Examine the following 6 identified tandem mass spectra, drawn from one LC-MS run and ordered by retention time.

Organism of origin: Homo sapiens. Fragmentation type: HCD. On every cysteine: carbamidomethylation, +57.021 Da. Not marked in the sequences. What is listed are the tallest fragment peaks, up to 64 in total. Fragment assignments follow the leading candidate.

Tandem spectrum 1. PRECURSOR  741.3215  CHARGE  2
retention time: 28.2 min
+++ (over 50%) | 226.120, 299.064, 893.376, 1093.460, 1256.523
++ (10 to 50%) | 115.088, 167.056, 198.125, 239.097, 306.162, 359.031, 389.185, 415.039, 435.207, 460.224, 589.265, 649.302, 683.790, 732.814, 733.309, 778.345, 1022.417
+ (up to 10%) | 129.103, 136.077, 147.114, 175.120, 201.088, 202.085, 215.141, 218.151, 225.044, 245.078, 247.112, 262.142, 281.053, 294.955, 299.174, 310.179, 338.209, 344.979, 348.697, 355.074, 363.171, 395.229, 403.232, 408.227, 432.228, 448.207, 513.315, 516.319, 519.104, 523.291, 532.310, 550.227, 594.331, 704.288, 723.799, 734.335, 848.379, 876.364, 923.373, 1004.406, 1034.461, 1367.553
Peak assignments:
| m/z | ion |
|---|---|
| 175.120 | y1 +R |
| 306.162 | y2 +M |
| 435.207 | y3 +E |
| 550.227 | y4 +D |
| 649.302 | y5 +V |
| 778.345 | y6 +E |
| 893.376 | y7 +N[Deamidated] |
| 1022.417 | y8 +E |
| 1093.460 | y9 +A |
| 1256.523 | y10 +Y |
| 226.120 | b2 +PQ |
| 389.185 | b3 +Y |
| 460.224 | b4 +A |
| 589.265 | b5 +E |
| 704.288 | b6 +N[Deamidated] |
| 1004.406 | y8-H2O |
| 1367.553 | y11-NH3 |
| 683.790 | y11-H2O++ |
| 198.125 | a2 |
| 432.228 | a4 |
| 732.814 | p-NH3++ |
| 201.088 | internal AE |
| 245.078 | internal EN[Deamidated] |
| 363.171 | internal QYA |
| 136.077 | Y immonium |
| 733.309 | p-NH3++ M+1 |
Match: PQYAEN[Deamidated]EVDEMR
Certainty: 0.99
Other possibilities: n/a
Mass error: +9.7 ppm
Share of listed intensity explained: 67%

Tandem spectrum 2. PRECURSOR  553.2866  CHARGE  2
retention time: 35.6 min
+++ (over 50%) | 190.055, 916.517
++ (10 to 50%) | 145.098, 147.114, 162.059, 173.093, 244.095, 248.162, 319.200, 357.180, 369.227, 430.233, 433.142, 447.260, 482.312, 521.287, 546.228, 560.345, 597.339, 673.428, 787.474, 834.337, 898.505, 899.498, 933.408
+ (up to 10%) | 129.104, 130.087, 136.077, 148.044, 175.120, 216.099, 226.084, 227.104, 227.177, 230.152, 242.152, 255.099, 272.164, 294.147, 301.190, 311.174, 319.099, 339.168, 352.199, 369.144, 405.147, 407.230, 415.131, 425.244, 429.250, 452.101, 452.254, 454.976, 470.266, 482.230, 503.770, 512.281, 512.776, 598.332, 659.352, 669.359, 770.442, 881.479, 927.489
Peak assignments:
| m/z | ion |
|---|---|
| 147.114 | y1 +K |
| 248.162 | y2 +T |
| 319.200 | y3 +A |
| 447.260 | y4 +Q |
| 560.345 | y5 +L |
| 673.428 | y6 +L |
| 787.474 | y7 +N |
| 916.517 | y8 +E |
| 190.055 | b1 +[Acetyl]-M[Oxidation] |
| 319.099 | b2 +E |
| 433.142 | b3 +N |
| 546.228 | b4 +L |
| 129.104 | y1-H2O |
| 130.087 | y1-NH3 |
| 230.152 | y2-H2O |
| 301.190 | y3-H2O |
| 429.250 | y4-H2O |
| 430.233 | y4-NH3 |
| 272.164 | y5-NH3++ |
| 770.442 | y7-NH3 |
| 898.505 | y8-H2O |
| 899.498 | y8-NH3 |
| 255.099 | b2-CH4SO |
| 369.144 | b3-CH4SO |
| 415.131 | b3-H2O |
| 482.230 | b4-CH4SO |
| 162.059 | a1 |
| 405.147 | a3 |
| 521.287 | p-CH4SO++ |
| 145.098 | internal AT-CO |
| 173.093 | internal AT |
| 216.099 | internal EN-CO |
| 226.084 | internal EN-H2O |
| 227.177 | internal LL |
| 242.152 | internal LQ |
| 244.095 | internal EN |
| 339.168 | internal ENL-H2O |
| 357.180 | internal ENL |
| 470.266 | internal ENLL |
Match: [Acetyl]-M[Oxidation]ENLLQATK
Certainty: 0.99
Other possibilities: n/a
Mass error: +9.2 ppm
Share of listed intensity explained: 75%

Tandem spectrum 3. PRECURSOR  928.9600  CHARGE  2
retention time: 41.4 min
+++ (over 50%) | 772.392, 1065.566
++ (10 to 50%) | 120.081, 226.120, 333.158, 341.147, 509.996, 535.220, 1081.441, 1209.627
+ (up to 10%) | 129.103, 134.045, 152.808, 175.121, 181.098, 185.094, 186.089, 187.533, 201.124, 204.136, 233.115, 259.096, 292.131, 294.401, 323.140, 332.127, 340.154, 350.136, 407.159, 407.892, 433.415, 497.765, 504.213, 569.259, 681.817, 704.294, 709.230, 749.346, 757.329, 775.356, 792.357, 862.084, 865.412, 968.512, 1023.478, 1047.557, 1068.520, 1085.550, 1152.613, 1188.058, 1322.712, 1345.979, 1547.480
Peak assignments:
| m/z | ion |
|---|---|
| 204.136 | y2 +GK |
| 772.392 | y7 |
| 968.512 | y9 +PV |
| 1065.566 | y10 +P |
| 1209.627 | y12 +GS |
| 1322.712 | y13 +I |
| 350.136 | b3 +DSF |
| 407.159 | b4 +G |
| 535.220 | b5 +Q |
| 792.357 | b8 +IGS |
| 129.103 | y1-H2O |
| 1047.557 | y10-H2O |
| 332.127 | b3-H2O |
| 1068.520 | b11-NH3 |
| 185.094 | internal SP |
| 186.089 | internal GQ |
| 292.131 | internal SFG |
| 323.140 | internal PEN-H2O |
| 333.158 | internal FGQ |
| 341.147 | internal PEN |
| 569.259 | internal PENDI |
| 120.081 | F immonium |
Match: DSFGQIGSPPVPENDIGK
Certainty: 0.90
Other possibilities: n/a
Mass error: +5.5 ppm
Share of listed intensity explained: 65%

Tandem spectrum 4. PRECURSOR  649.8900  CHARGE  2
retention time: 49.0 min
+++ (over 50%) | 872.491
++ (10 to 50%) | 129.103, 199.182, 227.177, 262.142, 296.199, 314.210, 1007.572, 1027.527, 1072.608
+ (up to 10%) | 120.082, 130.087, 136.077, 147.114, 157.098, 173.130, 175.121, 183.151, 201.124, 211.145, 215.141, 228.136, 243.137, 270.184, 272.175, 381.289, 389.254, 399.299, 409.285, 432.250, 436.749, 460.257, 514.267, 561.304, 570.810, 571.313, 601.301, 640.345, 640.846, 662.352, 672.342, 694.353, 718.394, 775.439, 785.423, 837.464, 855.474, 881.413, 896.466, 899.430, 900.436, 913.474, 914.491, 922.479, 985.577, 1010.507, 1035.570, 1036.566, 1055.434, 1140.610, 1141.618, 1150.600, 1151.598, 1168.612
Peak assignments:
| m/z | ion |
|---|---|
| 175.121 | y1 +R |
| 389.254 | y3 +TL |
| 561.304 | y5 +GD |
| 662.352 | y6 +T |
| 775.439 | y7 +I |
| 872.491 | y8 +P |
| 436.749 | y8++ |
| 985.577 | y9 +I |
| 1072.608 | y10 +S |
| 227.177 | b2 +LI |
| 314.210 | b3 +S |
| 296.199 | b3-H2O |
| 409.285 | b4-H2O |
| 199.182 | a2 |
| 173.130 | internal IS-CO |
| 183.151 | internal IP-CO |
| 201.124 | internal IS |
| 211.145 | internal IP |
| 215.141 | internal IT |
Match: LISIPITGDTLR
Certainty: 0.99
Other possibilities: n/a
Mass error: +3.8 ppm
Share of listed intensity explained: 58%

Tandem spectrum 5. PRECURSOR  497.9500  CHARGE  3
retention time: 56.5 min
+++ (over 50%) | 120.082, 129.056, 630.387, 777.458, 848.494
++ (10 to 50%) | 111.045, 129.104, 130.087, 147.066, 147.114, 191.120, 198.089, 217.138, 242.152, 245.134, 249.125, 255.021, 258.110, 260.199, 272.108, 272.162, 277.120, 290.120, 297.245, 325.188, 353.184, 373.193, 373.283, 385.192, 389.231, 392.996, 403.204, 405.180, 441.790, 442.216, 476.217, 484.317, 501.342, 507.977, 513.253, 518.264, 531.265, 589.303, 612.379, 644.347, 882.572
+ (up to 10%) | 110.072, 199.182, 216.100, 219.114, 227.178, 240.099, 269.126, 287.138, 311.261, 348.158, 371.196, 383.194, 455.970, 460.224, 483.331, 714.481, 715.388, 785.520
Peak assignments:
| m/z | ion |
|---|---|
| 147.114 | y1 +K |
| 260.199 | y2 +I |
| 373.283 | y3 +I |
| 501.342 | y4 +Q |
| 630.387 | y5 +E |
| 777.458 | y6 +F |
| 389.231 | y6++ |
| 848.494 | y7 +A |
| 245.134 | b2 +ML |
| 373.193 | b3 +Q |
| 460.224 | b4 +S |
| 531.265 | b5 +A |
| 644.347 | b6 +L |
| 715.388 | b7 +A |
| 129.104 | y1-H2O |
| 130.087 | y1-NH3 |
| 483.331 | y4-H2O |
| 484.317 | y4-NH3 |
| 612.379 | y5-H2O |
| 442.216 | b4-H2O |
| 513.253 | b5-H2O |
| 217.138 | a2 |
| 191.120 | internal AF-CO |
| 198.089 | internal QS-H2O |
| 199.182 | internal II-CO |
| 216.100 | internal QS |
| 219.114 | internal AF |
| 227.178 | internal II |
| 240.099 | internal EQ-H2O |
| 242.152 | internal LQ |
| 249.125 | internal FE-CO |
| 258.110 | internal EQ |
| 269.126 | internal QSA-H2O |
| 272.162 | internal SAL |
| 277.120 | internal FE |
| 287.138 | internal QSA |
| 348.158 | internal AFE |
| 353.184 | internal EQI-H2O |
| 371.196 | internal EQI |
| 405.180 | internal FEQ |
| 476.217 | internal AFEQ |
| 518.264 | internal FEQI |
| 120.082 | F immonium |
Match: MLQSALAFEQIIK
Certainty: 0.99
Other possibilities: n/a
Mass error: +7.7 ppm
Share of listed intensity explained: 71%

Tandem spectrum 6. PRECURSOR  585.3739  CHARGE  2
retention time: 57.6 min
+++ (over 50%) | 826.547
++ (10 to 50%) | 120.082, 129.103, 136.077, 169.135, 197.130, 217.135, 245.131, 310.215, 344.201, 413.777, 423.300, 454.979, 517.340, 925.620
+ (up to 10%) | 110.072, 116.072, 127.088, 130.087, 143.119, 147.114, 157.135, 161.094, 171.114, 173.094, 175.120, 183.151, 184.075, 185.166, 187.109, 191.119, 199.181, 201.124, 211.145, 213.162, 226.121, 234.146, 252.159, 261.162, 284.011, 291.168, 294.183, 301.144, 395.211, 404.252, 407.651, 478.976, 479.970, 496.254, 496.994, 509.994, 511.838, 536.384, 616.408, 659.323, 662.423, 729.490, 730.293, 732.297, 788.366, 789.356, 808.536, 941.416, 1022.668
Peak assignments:
| m/z | ion |
|---|---|
| 147.114 | y1 +K |
| 234.146 | y2 +S |
| 291.168 | y3 +G |
| 404.252 | y4 +I |
| 517.340 | y5 +I |
| 616.408 | y6 +V |
| 729.490 | y7 +L |
| 826.547 | y8 +P |
| 413.777 | y8++ |
| 925.620 | y9 +V |
| 1022.668 | y10 +P |
| 511.838 | y10++ |
| 245.131 | b2 +FP |
| 344.201 | b3 +V |
| 129.103 | y1-H2O |
| 130.087 | y1-NH3 |
| 808.536 | y8-H2O |
| 217.135 | a2 |
| 143.119 | internal IG-CO |
| 169.135 | internal PV-CO |
| 171.114 | internal IG |
| 183.151 | internal PL-CO |
| 185.166 | internal LV-CO |
| 197.130 | internal PV |
| 211.145 | internal PL |
| 213.162 | internal LV |
| 294.183 | internal PVP |
| 310.215 | internal VPL |
| 423.300 | internal PLVI |
| 536.384 | internal PLVII |
| 120.082 | F immonium |
Match: FPVPLVIIGSK
Certainty: 0.99
Other possibilities: n/a
Mass error: +9.6 ppm
Share of listed intensity explained: 78%